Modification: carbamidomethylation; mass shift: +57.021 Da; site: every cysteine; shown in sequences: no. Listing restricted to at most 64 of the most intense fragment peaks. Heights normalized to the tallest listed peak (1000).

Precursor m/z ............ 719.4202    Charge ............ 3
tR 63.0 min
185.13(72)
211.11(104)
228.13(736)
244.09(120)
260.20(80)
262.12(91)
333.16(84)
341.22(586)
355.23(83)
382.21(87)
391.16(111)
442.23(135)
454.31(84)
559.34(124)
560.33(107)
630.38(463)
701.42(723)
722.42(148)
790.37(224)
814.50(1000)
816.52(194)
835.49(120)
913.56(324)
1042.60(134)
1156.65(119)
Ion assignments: 185.13 (int(IA)), 211.11 (b2-NH3), 228.13 (b2), 244.09 (int(NE)), 260.20 (y2), 262.12 (int(FN)), 341.22 (b3), 391.16 (int(FNE)), 454.31 (b4), 559.34 (y5), 630.38 (y6), 701.42 (y7), 722.42 (b8-H2O), 814.50 (y8), 835.49 (b9-H2O), 913.56 (y9), 1042.60 (y10), 1156.65 (y11)
Proposed peptide: VQLLGAGTIFNEVIAAADLLK
Match probability: 0.99
Modifications: none | Intensity explained: 85% | Cleavages seen: 11 of 20 | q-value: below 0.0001 | Observed mass: 2155.239 Da

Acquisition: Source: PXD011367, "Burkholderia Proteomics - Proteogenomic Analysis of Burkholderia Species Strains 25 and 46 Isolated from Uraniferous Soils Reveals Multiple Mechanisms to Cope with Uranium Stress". Sample organism: Burkholderia sp. H5.7(2011). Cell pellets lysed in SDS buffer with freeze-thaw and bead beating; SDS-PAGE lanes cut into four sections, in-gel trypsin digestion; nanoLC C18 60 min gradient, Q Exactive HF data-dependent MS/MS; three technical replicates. Sample details: strain: SRS-46; genome: SAMN08567954; material: cells; treatment: untreated (no uranium); dose: 0 µM uranium; time: 1 day; medium: 4 M medium with 0.04% yeast extract. Proteolysis: trypsin.